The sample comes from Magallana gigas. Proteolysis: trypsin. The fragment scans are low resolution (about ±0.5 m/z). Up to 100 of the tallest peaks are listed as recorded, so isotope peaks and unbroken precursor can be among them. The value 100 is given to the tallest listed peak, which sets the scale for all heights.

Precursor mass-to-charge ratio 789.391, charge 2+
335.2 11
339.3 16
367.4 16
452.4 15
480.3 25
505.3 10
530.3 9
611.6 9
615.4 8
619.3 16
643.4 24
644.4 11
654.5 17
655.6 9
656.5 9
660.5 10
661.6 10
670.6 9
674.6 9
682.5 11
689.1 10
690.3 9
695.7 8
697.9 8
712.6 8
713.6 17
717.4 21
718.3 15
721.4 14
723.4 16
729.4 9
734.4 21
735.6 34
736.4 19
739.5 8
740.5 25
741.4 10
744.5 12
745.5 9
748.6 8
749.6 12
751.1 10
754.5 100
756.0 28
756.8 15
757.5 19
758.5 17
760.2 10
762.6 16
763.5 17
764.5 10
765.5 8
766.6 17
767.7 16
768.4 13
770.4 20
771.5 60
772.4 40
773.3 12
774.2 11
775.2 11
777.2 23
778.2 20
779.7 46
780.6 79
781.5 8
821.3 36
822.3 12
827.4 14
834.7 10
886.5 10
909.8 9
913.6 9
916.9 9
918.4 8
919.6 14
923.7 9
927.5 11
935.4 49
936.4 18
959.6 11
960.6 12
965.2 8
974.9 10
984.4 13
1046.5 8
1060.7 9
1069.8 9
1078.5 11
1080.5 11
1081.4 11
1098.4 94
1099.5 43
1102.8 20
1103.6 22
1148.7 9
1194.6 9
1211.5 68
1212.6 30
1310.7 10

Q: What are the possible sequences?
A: GPLVIYNSDNGIC[Carbamidomethyl]R (0.99)

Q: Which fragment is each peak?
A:
  335.2 y(2)
  505.3 y(4)
  619.3 y(5)
  734.4 y(6)
  821.3 y(7)
  935.4 y(8)
  1098.4 y(9)
  1211.5 y(10)
  1310.7 y(11)
  367.4 b(4)
  480.3 b(5)
  643.4 b(6)
  757.5 b(7)
  959.6 b(9)
  918.4 y(8)-NH3
  739.5 b(7)-H2O
  827.4 b(8)-NH3
  615.4 a(6)
  780.6 p-H2O 2+
  644.4 b(6) iso1
  822.3 y(7) iso1
  936.4 y(8) iso1
  1099.5 y(9) iso1
  1212.6 y(10) iso1

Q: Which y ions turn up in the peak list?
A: y2, y4, y5, y6, y7, y8, y9, y10 and y11.

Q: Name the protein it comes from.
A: 60S ribosomal protein L4 (CGI_10006684, K1P8W6), residues 205 to 218; number of other genes with the same peptide: 5.

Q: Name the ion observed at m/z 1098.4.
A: m/z 1098.4 represents y(9), namely the last 9 residues (YNSDNGICR), charge 1+.